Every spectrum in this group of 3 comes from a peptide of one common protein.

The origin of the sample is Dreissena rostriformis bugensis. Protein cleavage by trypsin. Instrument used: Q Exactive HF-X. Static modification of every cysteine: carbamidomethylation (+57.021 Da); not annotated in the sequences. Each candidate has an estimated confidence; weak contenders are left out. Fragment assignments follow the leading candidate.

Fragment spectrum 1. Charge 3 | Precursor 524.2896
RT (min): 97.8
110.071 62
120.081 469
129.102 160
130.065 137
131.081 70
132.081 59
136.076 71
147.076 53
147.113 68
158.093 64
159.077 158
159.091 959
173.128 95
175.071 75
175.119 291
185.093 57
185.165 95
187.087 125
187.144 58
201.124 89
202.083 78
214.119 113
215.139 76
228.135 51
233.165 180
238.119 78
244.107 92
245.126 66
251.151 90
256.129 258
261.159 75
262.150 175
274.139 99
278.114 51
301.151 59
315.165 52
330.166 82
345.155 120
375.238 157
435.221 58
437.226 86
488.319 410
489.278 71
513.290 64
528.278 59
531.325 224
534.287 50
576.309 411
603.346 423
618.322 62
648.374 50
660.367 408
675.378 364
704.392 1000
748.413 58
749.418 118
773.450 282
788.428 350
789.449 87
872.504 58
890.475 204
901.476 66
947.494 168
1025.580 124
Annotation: 576.31: y5; 675.38: y6; 175.12: y1; 262.15: y2; 375.24: y3; 1025.58: y10-H2O; 214.12: b2; 489.28: y4; 245.13: y2-NH3; 158.09: y1-NH3; 513.29: y10-H2O++; 528.28: b5; 301.15: b3
Ranked matches:
1) VNSINPGTIVSNISR (confidence 0.99)
Probably mixed in: SSVLESLVGR/2 at m/z 523.80, with 175.07: b2; 274.14: b3; 531.33: y5; 660.37: y6; 773.45: y7

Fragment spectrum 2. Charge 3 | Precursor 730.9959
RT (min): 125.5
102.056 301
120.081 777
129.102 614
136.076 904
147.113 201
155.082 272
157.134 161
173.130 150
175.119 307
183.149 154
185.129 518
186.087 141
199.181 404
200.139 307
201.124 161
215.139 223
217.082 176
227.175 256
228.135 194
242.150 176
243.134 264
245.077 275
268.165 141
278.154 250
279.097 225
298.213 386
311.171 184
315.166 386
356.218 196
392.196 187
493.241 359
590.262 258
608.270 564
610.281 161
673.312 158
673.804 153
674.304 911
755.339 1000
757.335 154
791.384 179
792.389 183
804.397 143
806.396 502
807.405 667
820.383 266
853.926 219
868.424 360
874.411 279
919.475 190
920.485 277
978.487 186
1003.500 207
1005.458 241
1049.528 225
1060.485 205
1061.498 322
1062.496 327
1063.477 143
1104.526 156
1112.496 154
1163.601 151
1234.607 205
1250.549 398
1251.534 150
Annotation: 755.34: y6; 136.08: imm. Y; 120.08: imm. F; 129.10: y1-H2O; 608.27: y5; 315.17: b3; 868.42: y7; 493.24: y4; 102.06: imm. E; 590.26: y5-H2O; 278.15: y2; 147.11: y1; 392.20: y3; 201.12: b2; 1112.50: y9; 173.13: a2
Ranked matches:
1) ISNITEEEYDELFDTNMK (confidence 0.99)

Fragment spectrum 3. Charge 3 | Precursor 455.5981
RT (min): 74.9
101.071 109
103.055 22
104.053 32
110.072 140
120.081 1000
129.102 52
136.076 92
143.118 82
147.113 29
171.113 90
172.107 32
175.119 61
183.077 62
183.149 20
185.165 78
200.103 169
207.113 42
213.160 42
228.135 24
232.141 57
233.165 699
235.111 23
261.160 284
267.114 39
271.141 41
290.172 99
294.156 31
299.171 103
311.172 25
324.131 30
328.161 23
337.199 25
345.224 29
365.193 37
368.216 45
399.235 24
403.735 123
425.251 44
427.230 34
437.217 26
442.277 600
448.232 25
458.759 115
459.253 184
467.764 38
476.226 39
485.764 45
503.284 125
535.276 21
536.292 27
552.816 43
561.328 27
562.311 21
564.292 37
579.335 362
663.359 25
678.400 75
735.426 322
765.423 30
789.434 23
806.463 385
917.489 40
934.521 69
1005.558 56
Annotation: 120.08: imm. F; 233.17: a2; 442.28: y4; 806.46: y8; 579.34: y5; 735.43: y7; 261.16: b2; 459.25: y9-NH3++; 200.10: internal AQ; 110.07: imm. H; 503.28: y10++; 403.74: y8++; 101.07: imm. Q; 299.17: internal VAQ; 290.17: y5++; 171.11: internal VA; 143.12: internal VA-CO; 185.17: internal LV-CO; 678.40: y6; 934.52: y9; 175.12: y1; 232.14: y2; 1005.56: y10; 368.22: y7++; 425.25: y4-NH3; 552.82: y11++; 213.16: internal LV; 271.14: internal AQA; 917.49: y9-NH3; 467.76: y9++; 365.19: internal AGVH; 172.11: internal AQ-CO; 294.16: internal GVH; 345.22: y3; 228.14: internal AGV; 789.43: y8-NH3; 328.16: internal AQAG; 562.31: y5-NH3
Ranked matches:
1) FLVAQAGVHPLGR (confidence 0.99)

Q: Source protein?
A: Ketoreductase domain-containing protein (DPMN_145135, A0A9D4IX74, Dreissena polymorpha).

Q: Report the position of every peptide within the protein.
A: ISNITEEEYDELFDTNMK (102-119), VNSINPGTIVSNISR (182-196), FLVAQAGVHPLGR (211-223).

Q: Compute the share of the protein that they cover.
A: Of 269 residues, they cover 46 (17%).